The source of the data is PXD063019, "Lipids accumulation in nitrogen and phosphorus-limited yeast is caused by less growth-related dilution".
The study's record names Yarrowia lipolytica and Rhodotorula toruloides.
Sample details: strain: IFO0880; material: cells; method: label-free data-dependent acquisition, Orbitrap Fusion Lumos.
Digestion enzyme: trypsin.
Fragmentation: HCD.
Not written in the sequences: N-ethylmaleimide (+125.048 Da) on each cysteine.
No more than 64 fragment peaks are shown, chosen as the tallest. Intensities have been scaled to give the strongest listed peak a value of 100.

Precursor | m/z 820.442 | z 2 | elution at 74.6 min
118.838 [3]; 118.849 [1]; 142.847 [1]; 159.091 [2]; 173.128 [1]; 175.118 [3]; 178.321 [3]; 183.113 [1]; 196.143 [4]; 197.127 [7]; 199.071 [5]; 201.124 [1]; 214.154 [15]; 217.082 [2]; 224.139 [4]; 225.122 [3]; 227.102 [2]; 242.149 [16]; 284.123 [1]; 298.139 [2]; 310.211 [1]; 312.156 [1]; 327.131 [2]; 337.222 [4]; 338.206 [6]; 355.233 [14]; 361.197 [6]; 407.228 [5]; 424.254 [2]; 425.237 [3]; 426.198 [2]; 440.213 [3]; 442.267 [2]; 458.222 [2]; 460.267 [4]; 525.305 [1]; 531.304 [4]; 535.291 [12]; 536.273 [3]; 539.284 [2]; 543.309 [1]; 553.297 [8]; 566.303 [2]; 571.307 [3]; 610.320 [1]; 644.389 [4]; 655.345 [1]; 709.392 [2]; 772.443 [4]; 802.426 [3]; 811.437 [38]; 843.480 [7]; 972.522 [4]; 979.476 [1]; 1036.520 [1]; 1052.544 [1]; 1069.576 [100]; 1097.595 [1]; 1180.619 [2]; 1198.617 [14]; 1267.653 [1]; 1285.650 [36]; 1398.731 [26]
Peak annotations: 175.118 = y1 | 361.197 = y2 | 460.267 = y3 | 531.304 = y4 | 644.389 = y5 | 772.443 = y6 | 843.480 = y7 | 972.522 = y8 | 1069.576 = y9 | 535.291 = y9 2+ | 1198.617 = y10 | 1285.650 = y11 | 1398.731 = y12 | 242.149 = b2 | 355.233 = b3 | 442.267 = b4 | 571.307 = b5 | 1180.619 = b11 | 1052.544 = y9-NH3 | 224.139 = b2-H2O | 225.122 = b2-NH3 | 337.222 = b3-H2O | 338.206 = b3-NH3 | 424.254 = b4-H2O | 425.237 = b4-NH3 | 553.297 = b5-H2O | 979.476 = b9-NH3 | 214.154 = a2 | 543.309 = a5 | 811.437 = precursor-H2O 2+ | 173.128 = LS-CO internal | 183.113 = LS-H2O internal | 199.071 = SE-H2O internal | 201.124 = LS internal | 217.082 = SE internal | 227.102 = EP internal | 298.139 = PEA internal | 426.198 = PEAQ internal | 539.284 = PEAQL internal | 610.320 = PEAQLA internal | 159.091 = imm W
Possible peptides:
#1 QLLSEPEAQLAVWR, firm, 99%
Modifications: none
Monoisotopic mass: 1638.8730 Da
Intensity explained: 88%
Bond coverage: 12 of 13
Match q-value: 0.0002
Precursor neutral mass: 1638.869 Da
Residues the ladder does not order: Q1-L2